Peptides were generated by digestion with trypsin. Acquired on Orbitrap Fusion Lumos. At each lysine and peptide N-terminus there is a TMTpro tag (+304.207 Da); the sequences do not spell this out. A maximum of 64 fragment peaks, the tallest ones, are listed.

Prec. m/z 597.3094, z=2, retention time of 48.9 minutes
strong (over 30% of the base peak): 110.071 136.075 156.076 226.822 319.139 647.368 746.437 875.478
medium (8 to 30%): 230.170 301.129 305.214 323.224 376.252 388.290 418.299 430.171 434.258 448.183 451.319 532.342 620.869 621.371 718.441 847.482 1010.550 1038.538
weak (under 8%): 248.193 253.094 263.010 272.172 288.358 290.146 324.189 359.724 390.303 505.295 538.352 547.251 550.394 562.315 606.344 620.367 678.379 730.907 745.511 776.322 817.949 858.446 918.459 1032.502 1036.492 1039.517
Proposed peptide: LNDVEYH
Conf.: confident
Monoisotopic mass: 1192.6049 Da; Error: -0.5 ppm; Share of listed intensity explained: 69%; Cleavages seen: 6 of 6; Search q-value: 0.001; Observed mass: 1192.604 Da; Specificity: one end was not made by the enzyme; Order not shown by the fragments: none
Explained peaks: 156.076 = y1, 319.139 = y2, 448.183 = y3, 547.251 = y4, 776.322 = y6, 418.299 = b1, 532.342 = b2, 647.368 = b3, 746.437 = b4, 875.478 = b5, 1038.538 = b6, 301.129 = y2-H2O, 430.171 = y3-H2O, 858.446 = b5-NH3, 390.303 = a1, 718.441 = a4, 847.482 = a5, 1010.550 = a6, 110.071 = imm. H, 136.075 = imm. Y, 305.214 = cleaved tag